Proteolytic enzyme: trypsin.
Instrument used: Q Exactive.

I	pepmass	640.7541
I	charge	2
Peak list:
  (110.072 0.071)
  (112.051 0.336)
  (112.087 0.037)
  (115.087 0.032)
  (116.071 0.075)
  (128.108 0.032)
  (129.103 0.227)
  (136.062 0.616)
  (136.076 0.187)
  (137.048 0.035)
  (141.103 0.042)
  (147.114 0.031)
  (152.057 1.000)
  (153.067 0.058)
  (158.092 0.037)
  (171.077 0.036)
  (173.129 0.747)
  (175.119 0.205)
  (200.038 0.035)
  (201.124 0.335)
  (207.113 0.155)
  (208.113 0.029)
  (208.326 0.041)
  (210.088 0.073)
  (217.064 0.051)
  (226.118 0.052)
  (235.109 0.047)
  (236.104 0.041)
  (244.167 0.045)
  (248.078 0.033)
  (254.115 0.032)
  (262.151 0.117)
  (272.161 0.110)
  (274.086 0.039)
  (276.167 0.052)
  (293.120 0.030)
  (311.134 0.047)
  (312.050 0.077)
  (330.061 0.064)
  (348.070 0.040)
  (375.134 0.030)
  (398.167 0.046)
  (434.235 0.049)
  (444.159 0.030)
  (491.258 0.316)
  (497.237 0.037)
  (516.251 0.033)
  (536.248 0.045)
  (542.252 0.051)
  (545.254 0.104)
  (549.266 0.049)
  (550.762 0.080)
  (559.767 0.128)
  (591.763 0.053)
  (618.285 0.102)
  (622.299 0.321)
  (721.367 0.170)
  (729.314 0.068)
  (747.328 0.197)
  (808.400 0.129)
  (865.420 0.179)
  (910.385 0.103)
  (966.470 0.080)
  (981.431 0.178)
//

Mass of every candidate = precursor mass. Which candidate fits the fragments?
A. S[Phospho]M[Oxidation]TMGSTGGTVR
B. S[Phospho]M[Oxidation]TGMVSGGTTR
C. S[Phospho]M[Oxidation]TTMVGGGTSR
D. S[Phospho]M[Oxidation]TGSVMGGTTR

S[Phospho]M[Oxidation]TGSVMGGTTR, candidate D. In terms of matched b and y ions, the counts are 3 for A, 7 for B, 4 for C and 9 for D.

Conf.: 0.99
Fragment matches: Imm-R-NH3 at 112.087, y1-NH3+ at 158.092, y1+ at 175.119, b2-H3PO4+ at 217.064, y2+ at 276.167, b4-H3PO4+ at 375.134, y4+ at 434.235, y5+ at 491.258, precursor-H3PO4++ at 591.763, y6+ at 622.299, y7+ at 721.367, y8+ at 808.400, y9+ at 865.420, y10+ at 966.470